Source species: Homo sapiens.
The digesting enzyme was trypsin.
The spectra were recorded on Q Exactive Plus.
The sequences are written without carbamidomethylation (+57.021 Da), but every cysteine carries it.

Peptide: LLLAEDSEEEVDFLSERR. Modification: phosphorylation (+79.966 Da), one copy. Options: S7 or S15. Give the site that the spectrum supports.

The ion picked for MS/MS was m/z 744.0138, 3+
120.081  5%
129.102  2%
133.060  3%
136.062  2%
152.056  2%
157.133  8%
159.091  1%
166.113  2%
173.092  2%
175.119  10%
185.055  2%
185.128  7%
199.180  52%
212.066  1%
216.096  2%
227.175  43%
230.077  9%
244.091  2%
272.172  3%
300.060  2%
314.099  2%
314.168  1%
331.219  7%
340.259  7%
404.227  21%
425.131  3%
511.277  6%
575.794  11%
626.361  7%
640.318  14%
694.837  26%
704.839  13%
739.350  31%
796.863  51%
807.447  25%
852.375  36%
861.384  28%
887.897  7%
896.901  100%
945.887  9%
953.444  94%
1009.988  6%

The modification resides on S7; written in full, LLLAEDS[Phospho]EEEVDFLSERR. What is seen for y6++ at 404.227, y10++ at 640.318 and y6 at 807.447 fits S7 and does not fit S15.

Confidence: 99%
Explained peaks: imm F = 120.081; LA-CO internal = 157.133; y2++ = 166.113; y1 = 175.119; LA internal = 185.128; a2 = 199.180; b2 = 227.175; LAE internal = 314.168; y2 = 331.219; b3 = 340.259; y6++ = 404.227; y8++ = 511.277; y9++ = 575.794; y10++ = 640.318; y11++ = 704.839; y12-H3PO4++ = 739.350; y13-H3PO4++ = 796.863; y6 = 807.447; y14-H3PO4++ = 861.384; y15-H3PO4++ = 896.901; y15++ = 945.887; y16-H3PO4++ = 953.444; y17-H3PO4++ = 1009.988